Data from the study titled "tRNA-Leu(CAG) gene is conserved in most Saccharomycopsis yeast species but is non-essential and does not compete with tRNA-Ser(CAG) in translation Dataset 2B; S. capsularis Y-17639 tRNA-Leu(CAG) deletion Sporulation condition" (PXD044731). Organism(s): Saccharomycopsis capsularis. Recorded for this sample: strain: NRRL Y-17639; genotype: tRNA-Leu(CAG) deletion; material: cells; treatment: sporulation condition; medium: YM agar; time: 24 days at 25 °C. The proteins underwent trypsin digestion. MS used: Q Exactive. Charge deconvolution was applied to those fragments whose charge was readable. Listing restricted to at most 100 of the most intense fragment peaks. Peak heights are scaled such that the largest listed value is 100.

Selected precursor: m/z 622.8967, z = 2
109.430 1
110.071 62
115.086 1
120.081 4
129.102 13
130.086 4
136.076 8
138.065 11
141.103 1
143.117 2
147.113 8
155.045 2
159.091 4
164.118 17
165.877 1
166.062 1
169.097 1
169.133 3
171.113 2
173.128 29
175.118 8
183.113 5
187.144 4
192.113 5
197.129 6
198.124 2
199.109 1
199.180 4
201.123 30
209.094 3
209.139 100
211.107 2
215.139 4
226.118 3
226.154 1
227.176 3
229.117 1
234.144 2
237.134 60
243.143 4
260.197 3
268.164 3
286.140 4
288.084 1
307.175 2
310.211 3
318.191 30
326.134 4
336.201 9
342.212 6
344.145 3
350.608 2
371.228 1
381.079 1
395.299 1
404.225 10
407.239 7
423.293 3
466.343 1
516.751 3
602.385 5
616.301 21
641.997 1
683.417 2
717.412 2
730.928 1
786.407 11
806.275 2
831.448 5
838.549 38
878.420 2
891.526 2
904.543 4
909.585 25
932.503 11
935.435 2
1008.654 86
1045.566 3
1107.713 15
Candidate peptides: {"HVVAPVLIAGIR": "90%"}
Modifications: none
Elemental formula: C58H101N17O13
Theoretical neutral mass: 1243.7765 Da
Share of listed intensity explained: 62%
Bond coverage: 5 of 11
Protein: Endonuclease LCL3 (DASC09_028880, A0AAV5QN32)
Residues: 191-202
Precursor neutral mass: 1243.779 Da
Order not shown by the fragments: P5-I11
Ions assigned: 110.071 imm(H), 141.103 internal AP-CO, 143.117 internal VA-CO, 169.097 internal AP, 169.133 internal PV-CO, 171.113 internal VA, 175.118 y1+, 197.129 internal PV, 199.180 internal LI-CO, 209.139 a2+, 227.176 internal LI, 237.134 b2+, 268.164 internal VAP, 310.211 internal PVL, 318.191 b3-H2O+, 336.201 b3+, 407.239 b4+, 423.293 internal PVLI, 838.549 y8+, 909.585 y9+, 1008.654 y10+, 1107.713 y11+